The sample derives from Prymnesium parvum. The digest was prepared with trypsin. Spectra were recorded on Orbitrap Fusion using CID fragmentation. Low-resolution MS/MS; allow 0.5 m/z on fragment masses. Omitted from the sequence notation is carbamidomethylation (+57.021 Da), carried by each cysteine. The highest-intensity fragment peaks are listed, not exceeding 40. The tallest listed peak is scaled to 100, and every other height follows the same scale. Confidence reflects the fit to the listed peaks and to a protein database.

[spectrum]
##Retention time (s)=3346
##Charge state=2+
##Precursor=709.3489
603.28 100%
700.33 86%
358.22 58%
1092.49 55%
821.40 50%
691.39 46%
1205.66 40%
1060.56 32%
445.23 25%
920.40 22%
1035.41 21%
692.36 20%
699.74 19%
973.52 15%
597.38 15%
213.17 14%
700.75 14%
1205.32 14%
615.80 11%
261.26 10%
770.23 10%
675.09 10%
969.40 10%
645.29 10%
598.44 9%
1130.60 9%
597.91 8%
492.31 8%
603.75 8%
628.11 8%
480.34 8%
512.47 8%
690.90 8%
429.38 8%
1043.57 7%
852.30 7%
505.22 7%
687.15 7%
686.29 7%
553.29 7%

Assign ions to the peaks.
261.26	y3 +GGK
358.22	y4 +P
445.23	y5 +S
821.40	y8 +DCT
920.40	y9 +V
1035.41	y10 +D
1092.49	y11 +G
1205.66	y12 +I
603.28	y12++
213.17	b2 +VI
597.38	b6
973.52	b9 +DCT
1060.56	b10 +S
480.34	b5-H2O
1043.57	b10-NH3
700.33	prec-H2O++

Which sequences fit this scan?
1) VIIGDVDCTSPGGK: 0.99

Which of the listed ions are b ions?
b2, b6, b9 and b10.